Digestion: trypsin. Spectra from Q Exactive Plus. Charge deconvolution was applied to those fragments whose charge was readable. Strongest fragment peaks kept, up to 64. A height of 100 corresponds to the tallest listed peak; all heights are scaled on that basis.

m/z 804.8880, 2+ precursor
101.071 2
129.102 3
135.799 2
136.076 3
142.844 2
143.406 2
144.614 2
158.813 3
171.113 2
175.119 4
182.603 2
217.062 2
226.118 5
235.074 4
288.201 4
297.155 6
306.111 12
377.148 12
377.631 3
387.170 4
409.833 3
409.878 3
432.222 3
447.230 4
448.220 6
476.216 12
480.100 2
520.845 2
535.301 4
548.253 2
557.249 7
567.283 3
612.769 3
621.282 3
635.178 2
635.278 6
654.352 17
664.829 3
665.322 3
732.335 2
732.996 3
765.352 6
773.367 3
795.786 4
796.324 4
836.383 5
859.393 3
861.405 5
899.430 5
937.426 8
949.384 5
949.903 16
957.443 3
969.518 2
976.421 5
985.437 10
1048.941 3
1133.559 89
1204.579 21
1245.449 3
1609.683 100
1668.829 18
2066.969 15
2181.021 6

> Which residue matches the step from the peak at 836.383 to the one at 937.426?
The spacing of 101.043 matches threonine (T), whose residue mass is 101.048.

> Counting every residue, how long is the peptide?
A total of 15 residues.

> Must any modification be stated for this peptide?
Yes, modified as follows: oxidation on M4.

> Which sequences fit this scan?
VASM(+15.99)APVTAEGFQER
Match probability: 99%

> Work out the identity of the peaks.
1133.559 [y10], 476.216 [b5], 377.148 [ASM(+15.99)A internal], 306.111 [ASM(+15.99) internal], 937.426 [y8], 448.220 [a5], 765.352 [y6], 836.383 [y7], 175.119 [y1], 387.170 [b4-H2O], 432.222 [y3], 567.283 [y10++], 171.113 [b2], 101.071 [immonium Q]

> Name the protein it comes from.
Cytoplasmic 60S subunit biogenesis factor ZNF622 (ZNF622, Q969S3), residues 36 to 50.

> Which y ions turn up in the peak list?
y1, y3, y6, y7, y8 and y10.